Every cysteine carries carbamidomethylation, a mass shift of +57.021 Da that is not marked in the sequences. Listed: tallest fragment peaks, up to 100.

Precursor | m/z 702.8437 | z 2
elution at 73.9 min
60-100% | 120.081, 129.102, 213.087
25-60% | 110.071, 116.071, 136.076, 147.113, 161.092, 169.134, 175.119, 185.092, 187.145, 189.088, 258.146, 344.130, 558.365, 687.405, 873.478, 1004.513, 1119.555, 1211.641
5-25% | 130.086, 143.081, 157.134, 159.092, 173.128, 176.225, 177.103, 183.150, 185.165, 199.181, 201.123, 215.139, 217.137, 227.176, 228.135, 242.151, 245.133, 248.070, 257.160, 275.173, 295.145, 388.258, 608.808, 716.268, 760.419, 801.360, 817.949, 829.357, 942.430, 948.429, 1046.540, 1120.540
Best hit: STPDMWEGIIQK (99%)
PTMs: none | Molecular formula: C62H97N15O20S | Calculated mass: 1403.6755 Da | Error: -1.9 ppm | Matched intensity: 41% | Taxon: Solanum lycopersicum | Measured neutral mass: 1403.673 Da | Residues the ladder does not order: S1-T2, G8-I9
Interpreted peaks: y1-H2O (129.102), y1-NH3 (130.086), y1 (147.113), W immonium (159.092), a2 (161.092), b2 (189.088), y2-H2O (257.160), a3 (258.146), y2 (275.173), int PDM (344.130), y3 (388.258), y5 (558.365), y10 2+ (608.808), y6 (687.405), y7 (873.478), y8 (1004.513), y9 (1119.555)

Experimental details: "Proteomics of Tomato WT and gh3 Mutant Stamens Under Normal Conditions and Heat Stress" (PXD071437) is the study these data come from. Organism of origin: Solanum lycopersicum. Conditions of this sample: strain: Micro-Tom; material: stamens from 10 mm floral buds. For digestion, trypsin was used. The mass spectrometer used for acquisition was Q Exactive.